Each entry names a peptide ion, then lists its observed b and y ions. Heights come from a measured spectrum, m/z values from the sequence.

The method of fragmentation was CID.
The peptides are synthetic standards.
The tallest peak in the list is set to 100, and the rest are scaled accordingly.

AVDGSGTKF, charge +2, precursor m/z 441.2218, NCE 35
166.086, 23 [y1] | 171.113, 25 [b2] | 286.140, 9 [b3] | 294.181, 5 [y2] | 343.161, 2 [b4] | 356.169, 3 [y7 2+] | 358.682, 6 [b8 2+] | 395.229, 2 [y3] |
405.703, 3 [y8 2+] | 430.193, 6 [b5] | 452.250, 9 [y4] | 539.282, 5 [y5] | 588.262, 6 [b7] | 596.304, 14 [y6] | 711.331, 100 [y7] | 716.357, 42 [b8]

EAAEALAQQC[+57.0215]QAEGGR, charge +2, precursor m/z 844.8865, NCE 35
272.124, 8 [b3] | 289.162, 24 [y3] | 401.167, 3 [b4] | 418.204, 21 [y4] | 453.198, 1 [y8 2+] | 472.204, 8 [b5] | 489.242, 29 [y5] | 552.746, 1 [y10 2+] |
585.288, 28 [b6] | 609.288, 2 [y11 2+] | 617.300, 22 [y6] | 644.807, 8 [y12 2+] | 656.325, 33 [b7] | 709.328, 11 [y13 2+] | 744.847, 18 [y14 2+] | 777.331, 62 [y7] |
784.384, 26 [b8] | 905.389, 64 [y8] | 912.442, 29 [b9] | 1033.448, 79 [y9] | 1072.473, 13 [b10] | 1104.485, 100 [y10] | 1200.531, 22 [b11] | 1217.569, 29 [y11] |
1271.568, 21 [b12] | 1288.606, 12 [y12] | 1400.611, 32 [b13] | 1417.649, 1 [y13] | 1457.633, 8 [b14] | 1514.654, 5 [b15]

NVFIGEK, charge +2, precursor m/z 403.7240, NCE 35
214.119, 31 [b2] | 333.177, 4 [y3] | 361.187, 3 [b3] | 446.261, 5 [y4] | 474.271, 2 [b4] | 593.329, 100 [y5]

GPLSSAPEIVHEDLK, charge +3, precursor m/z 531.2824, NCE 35
155.081, 2 [b2] | 260.197, 16 [y2] | 268.166, 6 [b3] | 355.198, 5 [b4] | 427.243, 1 [y7 2+] | 442.230, 2 [b5] | 513.267, 4 [b6] | 540.290, 13 [y9 2+] |
575.809, 16 [y10 2+] | 610.320, 1 [b7] | 619.325, 42 [y11 2+] | 641.325, 3 [y5] | 662.841, 100 [y12 2+] | 666.825, 27 [b13 2+] | 719.383, 46 [y13 2+] | 740.394, 2 [y6] |
1079.573, 1 [y9]

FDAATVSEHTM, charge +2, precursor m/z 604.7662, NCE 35
251.106, 7 [y2] | 263.103, 36 [b2] | 334.140, 30 [b3] | 388.165, 16 [y3] | 402.681, 2 [y7 2+] | 405.177, 23 [b4] | 438.200, 5 [y8 2+] | 473.719, 5 [y9 2+] |
479.717, 2 [b9 2+] | 506.225, 23 [b5] | 517.208, 17 [y4] | 530.241, 24 [b10 2+] | 531.232, 6 [y10 2+] | 692.325, 6 [b7] | 703.308, 68 [y6] | 804.356, 100 [y7] |
821.368, 2 [b8] | 875.393, 32 [y8] | 946.430, 44 [y9] | 958.427, 9 [b9] | 1059.474, 8 [b10] | 1061.457, 5 [y10]

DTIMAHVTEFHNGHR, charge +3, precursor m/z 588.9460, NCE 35
175.119, 1 [y1] | 217.082, 4 [b2] | 310.654, 4 [y5 2+] | 312.178, 14 [y2] | 330.166, 6 [b3] | 369.199, 4 [y3] | 384.689, 13 [b7 2+] | 435.213, 3 [b8 2+] |
448.710, 2 [y7 2+] | 461.206, 3 [b4] | 483.242, 12 [y4] | 499.734, 7 [b9 2+] | 532.244, 2 [b5] | 548.768, 9 [y9 2+] | 617.297, 33 [y10 2+] | 620.301, 5 [y5] |
641.798, 6 [b11 2+] | 652.816, 55 [y11 2+] | 669.302, 4 [b6] | 698.819, 4 [b12 2+] | 718.336, 100 [y12 2+] | 767.370, 4 [y6] | 768.371, 5 [b7] | 774.878, 48 [y13 2+] |
795.860, 10 [b14 2+] | 869.419, 1 [b8] | 896.412, 1 [y7] | 997.460, 6 [y8] | 998.461, 9 [b9] | 1096.528, 2 [y9] | 1145.530, 3 [b10]

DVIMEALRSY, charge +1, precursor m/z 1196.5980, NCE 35
425.214, 2 [y3] | 459.227, 1 [b4] | 538.298, 1 [y4] | 588.270, 3 [b5] | 609.336, 19 [y5] | 659.307, 9 [b6] | 738.378, 4 [y6] | 772.391, 3 [b7] |
869.419, 3 [y7] | 928.492, 25 [b8] | 982.503, 4 [y8] | 1015.524, 10 [b9] | 1081.571, 100 [y9]

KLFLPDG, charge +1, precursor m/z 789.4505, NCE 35
242.186, 1 [b2] | 288.119, 16 [y3] | 389.255, 2 [b3] | 401.203, 8 [y4] | 502.339, 100 [b4] | 548.271, 2 [y5] | 599.392, 3 [b5] | 661.356, 3 [y6] |
714.419, 23 [b6]